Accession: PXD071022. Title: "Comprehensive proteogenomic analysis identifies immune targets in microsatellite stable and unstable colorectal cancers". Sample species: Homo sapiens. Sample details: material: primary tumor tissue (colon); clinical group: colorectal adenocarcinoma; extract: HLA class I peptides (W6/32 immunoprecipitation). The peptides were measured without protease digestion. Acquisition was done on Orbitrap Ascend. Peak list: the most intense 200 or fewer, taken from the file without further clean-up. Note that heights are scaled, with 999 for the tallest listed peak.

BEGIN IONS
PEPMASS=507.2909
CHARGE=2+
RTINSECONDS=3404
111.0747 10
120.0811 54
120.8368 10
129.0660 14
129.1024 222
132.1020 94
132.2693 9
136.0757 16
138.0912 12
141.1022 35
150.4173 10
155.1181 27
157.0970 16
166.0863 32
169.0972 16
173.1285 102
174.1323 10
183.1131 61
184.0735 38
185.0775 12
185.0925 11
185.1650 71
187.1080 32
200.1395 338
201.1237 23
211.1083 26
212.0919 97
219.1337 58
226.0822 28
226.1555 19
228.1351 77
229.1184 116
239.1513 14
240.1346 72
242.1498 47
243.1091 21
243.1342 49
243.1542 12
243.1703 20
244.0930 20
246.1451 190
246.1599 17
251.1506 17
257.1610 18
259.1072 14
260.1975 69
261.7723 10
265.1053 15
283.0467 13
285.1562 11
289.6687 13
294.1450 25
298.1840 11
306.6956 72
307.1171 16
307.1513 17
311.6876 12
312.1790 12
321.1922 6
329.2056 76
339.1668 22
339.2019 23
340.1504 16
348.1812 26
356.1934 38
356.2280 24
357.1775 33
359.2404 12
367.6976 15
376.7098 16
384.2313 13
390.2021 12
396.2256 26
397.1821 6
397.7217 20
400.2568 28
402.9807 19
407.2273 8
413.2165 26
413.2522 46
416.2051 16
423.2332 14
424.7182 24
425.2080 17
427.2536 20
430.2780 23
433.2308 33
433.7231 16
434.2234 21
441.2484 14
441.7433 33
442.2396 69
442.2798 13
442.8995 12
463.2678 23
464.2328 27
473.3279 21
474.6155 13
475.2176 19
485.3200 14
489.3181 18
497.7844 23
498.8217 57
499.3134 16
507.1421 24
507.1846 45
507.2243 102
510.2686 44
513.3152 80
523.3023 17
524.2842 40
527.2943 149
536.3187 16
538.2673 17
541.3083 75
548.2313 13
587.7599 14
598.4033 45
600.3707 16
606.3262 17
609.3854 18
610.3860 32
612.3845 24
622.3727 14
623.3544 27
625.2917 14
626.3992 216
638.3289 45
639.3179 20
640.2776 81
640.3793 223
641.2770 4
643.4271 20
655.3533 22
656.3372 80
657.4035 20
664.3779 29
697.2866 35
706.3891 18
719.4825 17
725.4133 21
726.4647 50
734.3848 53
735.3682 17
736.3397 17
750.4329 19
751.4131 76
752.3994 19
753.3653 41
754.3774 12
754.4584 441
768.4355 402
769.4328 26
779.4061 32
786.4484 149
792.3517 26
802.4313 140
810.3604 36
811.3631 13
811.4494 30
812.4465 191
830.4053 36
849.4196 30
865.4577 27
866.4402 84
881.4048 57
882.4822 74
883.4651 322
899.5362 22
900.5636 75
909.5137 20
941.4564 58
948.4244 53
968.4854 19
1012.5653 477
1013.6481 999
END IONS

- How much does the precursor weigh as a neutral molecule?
  By the relation M = (m/z − 1.00728) × 2, M is 1012.567 Da.

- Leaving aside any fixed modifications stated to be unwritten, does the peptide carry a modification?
  No reportable modification.

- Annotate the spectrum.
  132.10 y_1 +L, 246.15 y_2 +N, 786.45 y_7, 899.54 y_8 +L, 228.14 b_2 +NL, 356.23 b_3 +K, 413.25 b_4 +G, 527.29 b_5 +N, 640.38 b_6 +L, 768.44 b_7 +Q, 882.48 b_8 +N, 441.74 b_8++, 229.12 y_2-NH3, 356.19 y_3-H2O, 357.18 y_3-NH3, 211.11 b_2-NH3, 339.20 b_3-NH3, 396.23 b_4-NH3, 510.27 b_5-NH3, 622.37 b_6-H2O, 623.35 b_6-NH3, 311.69 b_6-H2O++, 312.18 b_6-NH3++, 750.43 b_7-H2O, 751.41 b_7-NH3, 865.46 b_8-NH3, 433.23 b_8-NH3++, 200.14 a_2, 612.38 a_6, 285.16 int. GNL, 413.22 int. GNLQ, 769.43 b_7 isotope

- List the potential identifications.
  NLKGNLQNL
Chance of being right: 99%

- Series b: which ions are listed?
  b2, b3, b4, b5, b6, b7 and b8.

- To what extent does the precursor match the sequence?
  The theoretical m/z is 507.2905, which gives an error of +0.7 ppm.